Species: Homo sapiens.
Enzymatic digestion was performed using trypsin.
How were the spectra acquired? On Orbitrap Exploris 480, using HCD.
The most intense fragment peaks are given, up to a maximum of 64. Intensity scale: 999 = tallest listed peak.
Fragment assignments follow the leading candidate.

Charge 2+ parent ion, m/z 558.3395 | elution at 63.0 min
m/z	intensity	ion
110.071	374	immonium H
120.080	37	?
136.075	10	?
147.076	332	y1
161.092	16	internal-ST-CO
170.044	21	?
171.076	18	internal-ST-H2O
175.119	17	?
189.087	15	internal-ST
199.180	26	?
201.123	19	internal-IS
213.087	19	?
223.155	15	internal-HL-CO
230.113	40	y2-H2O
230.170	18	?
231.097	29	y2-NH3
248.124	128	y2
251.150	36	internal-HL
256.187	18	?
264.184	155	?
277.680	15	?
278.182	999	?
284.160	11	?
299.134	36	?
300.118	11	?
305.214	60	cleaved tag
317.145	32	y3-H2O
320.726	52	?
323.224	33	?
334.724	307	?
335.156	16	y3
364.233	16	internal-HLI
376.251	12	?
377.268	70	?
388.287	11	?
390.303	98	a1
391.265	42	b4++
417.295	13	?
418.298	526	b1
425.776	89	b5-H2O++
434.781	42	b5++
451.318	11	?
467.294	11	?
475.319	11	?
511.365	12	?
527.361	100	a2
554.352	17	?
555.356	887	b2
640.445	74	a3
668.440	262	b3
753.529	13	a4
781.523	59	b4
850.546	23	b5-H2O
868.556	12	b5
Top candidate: [TMTpro]-IHLISTQ, probability 99%
Calculated mass: 1114.6671 Da
Share of listed intensity explained: 63%
Bonds covered: 6 of 6
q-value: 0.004
Precursor neutral mass: 1114.664 Da
Residues the ladder does not order: none